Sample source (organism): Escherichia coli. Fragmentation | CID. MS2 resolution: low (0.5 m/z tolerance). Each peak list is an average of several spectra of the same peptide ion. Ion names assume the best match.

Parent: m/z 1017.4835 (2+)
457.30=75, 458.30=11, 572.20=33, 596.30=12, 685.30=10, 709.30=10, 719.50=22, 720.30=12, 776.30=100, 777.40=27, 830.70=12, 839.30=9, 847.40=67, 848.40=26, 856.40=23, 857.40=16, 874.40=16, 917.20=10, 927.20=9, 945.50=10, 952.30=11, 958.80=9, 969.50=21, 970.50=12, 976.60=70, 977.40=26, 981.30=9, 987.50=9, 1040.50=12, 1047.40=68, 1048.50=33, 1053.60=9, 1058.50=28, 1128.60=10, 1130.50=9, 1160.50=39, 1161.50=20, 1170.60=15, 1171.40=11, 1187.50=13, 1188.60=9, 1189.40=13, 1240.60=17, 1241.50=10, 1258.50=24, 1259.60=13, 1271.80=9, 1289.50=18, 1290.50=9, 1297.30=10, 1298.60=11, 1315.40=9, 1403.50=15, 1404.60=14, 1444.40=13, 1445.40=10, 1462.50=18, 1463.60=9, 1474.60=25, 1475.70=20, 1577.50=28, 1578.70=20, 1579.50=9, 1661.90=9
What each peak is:
457.30 y4
572.20 y5 +D
776.30 y7 +GF
847.40 y8 +A
976.60 y9 +E
1047.40 y10 +A
1160.50 y11 +I
1289.50 y12 +E
1403.50 y13 +N
1474.60 y14 +A
874.40 b8
987.50 b9 +I
1058.50 b10 +A
1187.50 b11 +E
1258.50 b12 +A
1462.50 b14 +GF
1577.50 b15 +D
856.40 b8-H2O
969.50 b9-H2O
1040.50 b10-H2O
1240.60 b12-H2O
1298.60 b13-NH3
458.30 y4 M+1
777.40 y7 M+1
848.40 y8 M+1
970.50 b9-H2O M+1
977.40 y9 M+1
1048.50 y10 M+1
1161.50 y11 M+1
1188.60 b11 M+1
1259.60 b12 M+1
1290.50 y12 M+1
1404.60 y13 M+1
1463.60 b14 M+1
1475.70 y14 M+1
1578.70 b15 M+1
Proposed peptide: EMISVANEIAEAGFDPQGR
Chance of being right: 99%
Alternative assignments: -
Calculated monoisotopic mass: 2032.9524 Da
Intensity explained: 76%
From protein: Replicative DNA helicase DnaB (dnaB, P0ACB0)
Residues: 134-152